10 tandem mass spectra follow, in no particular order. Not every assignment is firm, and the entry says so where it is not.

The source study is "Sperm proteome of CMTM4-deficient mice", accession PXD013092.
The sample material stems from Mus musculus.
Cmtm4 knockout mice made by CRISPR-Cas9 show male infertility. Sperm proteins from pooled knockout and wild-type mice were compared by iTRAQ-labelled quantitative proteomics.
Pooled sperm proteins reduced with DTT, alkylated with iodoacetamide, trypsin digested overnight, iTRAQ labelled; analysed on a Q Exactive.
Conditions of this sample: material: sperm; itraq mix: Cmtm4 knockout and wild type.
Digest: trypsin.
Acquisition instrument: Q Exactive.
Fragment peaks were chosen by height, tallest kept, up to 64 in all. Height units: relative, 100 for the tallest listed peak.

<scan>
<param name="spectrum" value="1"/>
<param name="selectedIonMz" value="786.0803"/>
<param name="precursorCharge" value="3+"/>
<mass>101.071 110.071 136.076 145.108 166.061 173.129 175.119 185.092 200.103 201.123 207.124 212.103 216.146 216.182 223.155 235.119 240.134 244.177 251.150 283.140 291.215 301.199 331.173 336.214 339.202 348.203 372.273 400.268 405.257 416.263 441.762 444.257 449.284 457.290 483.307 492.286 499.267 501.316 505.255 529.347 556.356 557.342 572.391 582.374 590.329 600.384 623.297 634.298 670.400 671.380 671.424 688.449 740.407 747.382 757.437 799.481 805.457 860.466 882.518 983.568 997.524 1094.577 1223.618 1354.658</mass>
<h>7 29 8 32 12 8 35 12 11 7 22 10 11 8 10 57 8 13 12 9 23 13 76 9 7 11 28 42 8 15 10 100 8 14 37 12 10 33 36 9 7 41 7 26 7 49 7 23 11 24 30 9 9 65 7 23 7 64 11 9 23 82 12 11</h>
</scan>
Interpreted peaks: nothing assigned
Proposed sequence: no reliable match

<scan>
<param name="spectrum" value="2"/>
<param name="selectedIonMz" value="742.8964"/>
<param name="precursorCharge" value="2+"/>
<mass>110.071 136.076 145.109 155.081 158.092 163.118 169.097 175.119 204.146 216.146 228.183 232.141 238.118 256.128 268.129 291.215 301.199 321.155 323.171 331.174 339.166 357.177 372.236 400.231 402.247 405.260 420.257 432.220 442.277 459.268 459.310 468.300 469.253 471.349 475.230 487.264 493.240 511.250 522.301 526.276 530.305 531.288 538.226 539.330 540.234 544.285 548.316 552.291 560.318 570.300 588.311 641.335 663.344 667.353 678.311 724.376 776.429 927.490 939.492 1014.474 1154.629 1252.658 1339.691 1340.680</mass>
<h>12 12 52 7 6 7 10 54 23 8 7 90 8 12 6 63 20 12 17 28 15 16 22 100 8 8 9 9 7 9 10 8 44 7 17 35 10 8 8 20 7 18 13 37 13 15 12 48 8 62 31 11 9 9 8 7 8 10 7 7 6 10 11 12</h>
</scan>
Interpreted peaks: nothing assigned
Proposed sequence: no confident match

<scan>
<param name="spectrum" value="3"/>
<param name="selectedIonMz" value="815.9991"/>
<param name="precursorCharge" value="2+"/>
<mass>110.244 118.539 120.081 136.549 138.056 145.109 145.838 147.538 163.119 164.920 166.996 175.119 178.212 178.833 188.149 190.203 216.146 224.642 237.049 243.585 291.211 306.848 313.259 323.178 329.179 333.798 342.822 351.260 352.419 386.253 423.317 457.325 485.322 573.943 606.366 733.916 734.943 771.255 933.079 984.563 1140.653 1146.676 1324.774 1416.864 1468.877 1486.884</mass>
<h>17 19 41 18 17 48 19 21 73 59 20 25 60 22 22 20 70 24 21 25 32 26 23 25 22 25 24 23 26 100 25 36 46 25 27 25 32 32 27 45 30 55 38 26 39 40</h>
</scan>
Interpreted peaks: nothing assigned
Proposed sequence: unassigned

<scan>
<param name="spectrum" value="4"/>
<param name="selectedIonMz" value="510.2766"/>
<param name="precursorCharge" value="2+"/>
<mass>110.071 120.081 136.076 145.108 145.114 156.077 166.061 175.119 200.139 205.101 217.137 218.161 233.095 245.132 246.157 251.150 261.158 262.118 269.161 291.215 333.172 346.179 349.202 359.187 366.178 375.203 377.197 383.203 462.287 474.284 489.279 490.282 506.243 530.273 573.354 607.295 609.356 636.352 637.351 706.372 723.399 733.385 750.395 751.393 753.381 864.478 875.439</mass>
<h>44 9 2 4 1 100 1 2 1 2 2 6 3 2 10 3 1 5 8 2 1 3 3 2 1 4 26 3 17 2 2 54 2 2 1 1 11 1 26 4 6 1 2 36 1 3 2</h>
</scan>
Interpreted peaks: nothing assigned
Proposed sequence: not identified

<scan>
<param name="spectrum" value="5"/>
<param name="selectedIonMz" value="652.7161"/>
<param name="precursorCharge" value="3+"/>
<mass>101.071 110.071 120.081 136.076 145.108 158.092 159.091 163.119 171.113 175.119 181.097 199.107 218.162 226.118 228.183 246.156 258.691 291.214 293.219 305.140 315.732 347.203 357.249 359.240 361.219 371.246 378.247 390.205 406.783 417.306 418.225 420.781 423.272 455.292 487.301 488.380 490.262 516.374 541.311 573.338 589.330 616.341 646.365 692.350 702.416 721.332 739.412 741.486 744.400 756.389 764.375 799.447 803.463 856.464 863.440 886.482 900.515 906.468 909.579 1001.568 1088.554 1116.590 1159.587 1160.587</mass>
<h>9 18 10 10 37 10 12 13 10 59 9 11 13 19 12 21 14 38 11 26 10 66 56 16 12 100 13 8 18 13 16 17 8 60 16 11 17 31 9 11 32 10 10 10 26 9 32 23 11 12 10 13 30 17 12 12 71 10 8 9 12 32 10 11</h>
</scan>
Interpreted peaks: nothing assigned
Proposed sequence: no confident match

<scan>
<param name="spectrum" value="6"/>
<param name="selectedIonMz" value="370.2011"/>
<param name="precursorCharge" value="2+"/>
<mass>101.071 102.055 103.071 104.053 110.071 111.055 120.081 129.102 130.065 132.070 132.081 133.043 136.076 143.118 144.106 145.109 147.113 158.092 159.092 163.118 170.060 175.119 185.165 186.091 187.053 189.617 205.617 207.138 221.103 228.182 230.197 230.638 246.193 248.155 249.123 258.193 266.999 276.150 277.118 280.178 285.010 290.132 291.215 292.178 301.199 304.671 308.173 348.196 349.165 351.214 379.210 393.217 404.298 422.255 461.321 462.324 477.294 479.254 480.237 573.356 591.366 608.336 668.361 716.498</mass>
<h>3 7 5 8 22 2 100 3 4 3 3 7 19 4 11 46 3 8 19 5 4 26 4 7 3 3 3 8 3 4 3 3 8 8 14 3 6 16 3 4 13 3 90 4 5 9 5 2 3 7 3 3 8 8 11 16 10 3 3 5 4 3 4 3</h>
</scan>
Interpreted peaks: nothing assigned
Proposed sequence: not identified

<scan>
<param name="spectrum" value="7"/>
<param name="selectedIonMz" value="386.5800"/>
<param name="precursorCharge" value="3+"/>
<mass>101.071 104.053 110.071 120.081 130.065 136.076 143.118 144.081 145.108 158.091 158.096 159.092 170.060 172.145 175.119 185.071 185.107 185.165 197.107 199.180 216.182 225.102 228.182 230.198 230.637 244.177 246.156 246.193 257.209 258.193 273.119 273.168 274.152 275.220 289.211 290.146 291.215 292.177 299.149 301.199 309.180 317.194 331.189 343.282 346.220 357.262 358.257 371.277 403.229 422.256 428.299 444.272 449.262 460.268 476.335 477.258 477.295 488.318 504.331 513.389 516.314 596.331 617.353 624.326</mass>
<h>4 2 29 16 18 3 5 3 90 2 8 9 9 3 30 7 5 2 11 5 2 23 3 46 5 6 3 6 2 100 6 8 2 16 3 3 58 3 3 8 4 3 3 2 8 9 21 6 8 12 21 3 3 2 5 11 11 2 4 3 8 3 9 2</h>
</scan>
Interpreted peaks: nothing assigned
Proposed sequence: none found

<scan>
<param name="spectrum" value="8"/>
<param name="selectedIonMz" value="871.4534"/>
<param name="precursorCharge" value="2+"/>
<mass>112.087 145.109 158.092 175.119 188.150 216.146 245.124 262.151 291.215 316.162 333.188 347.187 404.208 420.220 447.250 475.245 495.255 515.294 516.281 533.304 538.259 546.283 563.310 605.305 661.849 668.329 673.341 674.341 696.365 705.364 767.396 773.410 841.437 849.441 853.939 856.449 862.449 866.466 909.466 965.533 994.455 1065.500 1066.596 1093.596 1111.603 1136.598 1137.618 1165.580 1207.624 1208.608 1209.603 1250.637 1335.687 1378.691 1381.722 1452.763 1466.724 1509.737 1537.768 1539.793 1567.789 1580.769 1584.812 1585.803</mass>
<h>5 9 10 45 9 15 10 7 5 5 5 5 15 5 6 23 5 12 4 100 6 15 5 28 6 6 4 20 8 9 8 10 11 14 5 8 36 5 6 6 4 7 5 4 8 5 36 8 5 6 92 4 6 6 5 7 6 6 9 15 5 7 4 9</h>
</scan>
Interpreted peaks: y1 +R 175.119; y3 +GT 333.188; y4 +S 420.220; y5 +L 533.304; b7 866.466; b12 1209.603; b12²⁺ 605.305; b13²⁺ +L 661.849; b14²⁺ +S 705.364; b16 +GT 1567.789; y1-NH3 158.092; y3-NH3 316.162; y5-H2O 515.294; y5-NH3 516.281; b7-NH3 849.441; b14-H2O²⁺ 696.365; a16 1539.793; precursor-H2O²⁺ 862.449; immonium R-NH3 112.087; intact tag 145.109
Proposed sequence: [iTRAQ4plex]-ENGPRAPAAGGSLSGTR
Chance of being right: 0.65
Also possible: other (0.35)

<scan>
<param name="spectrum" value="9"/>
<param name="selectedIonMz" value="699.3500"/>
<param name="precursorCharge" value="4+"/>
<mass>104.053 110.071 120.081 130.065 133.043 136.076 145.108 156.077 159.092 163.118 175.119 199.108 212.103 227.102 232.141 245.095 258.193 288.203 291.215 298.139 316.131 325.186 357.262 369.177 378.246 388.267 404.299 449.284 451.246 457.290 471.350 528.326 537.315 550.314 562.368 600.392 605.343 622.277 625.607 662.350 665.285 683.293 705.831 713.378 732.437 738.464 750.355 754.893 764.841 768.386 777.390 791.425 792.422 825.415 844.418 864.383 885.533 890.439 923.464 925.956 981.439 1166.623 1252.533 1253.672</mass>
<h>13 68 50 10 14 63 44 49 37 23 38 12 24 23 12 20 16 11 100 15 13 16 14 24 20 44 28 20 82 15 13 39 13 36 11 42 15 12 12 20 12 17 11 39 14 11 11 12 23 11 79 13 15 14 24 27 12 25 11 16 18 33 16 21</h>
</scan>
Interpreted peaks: y1 +K[iTRAQ4plex] 291.215; y2 +S 378.246; y3 +A 449.284; y9³⁺ 451.246; y11²⁺ +SD 777.390; b1 +[iTRAQ4plex]-L 258.193; y11-H2O²⁺ 768.386; intact tag 145.108
Proposed sequence: [iTRAQ4plex]-LLPEGEETVESDDDK[iTRAQ4plex]DERASK[iTRAQ4plex]
Chance of being right: 0.35
Also possible: other (0.65)

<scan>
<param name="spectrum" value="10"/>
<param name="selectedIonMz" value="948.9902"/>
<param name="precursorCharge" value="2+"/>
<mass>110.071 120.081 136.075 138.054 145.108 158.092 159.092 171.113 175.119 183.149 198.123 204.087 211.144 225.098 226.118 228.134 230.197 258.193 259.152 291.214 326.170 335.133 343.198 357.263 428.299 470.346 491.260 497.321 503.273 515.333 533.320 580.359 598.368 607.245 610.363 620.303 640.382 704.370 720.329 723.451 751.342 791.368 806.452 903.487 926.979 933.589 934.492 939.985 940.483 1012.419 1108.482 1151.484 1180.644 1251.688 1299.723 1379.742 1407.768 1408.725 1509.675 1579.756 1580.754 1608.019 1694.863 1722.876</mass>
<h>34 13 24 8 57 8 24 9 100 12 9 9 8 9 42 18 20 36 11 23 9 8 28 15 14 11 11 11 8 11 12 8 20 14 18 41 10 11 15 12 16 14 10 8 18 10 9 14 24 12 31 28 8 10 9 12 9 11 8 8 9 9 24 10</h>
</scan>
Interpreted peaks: nothing assigned
Proposed sequence: no reliable match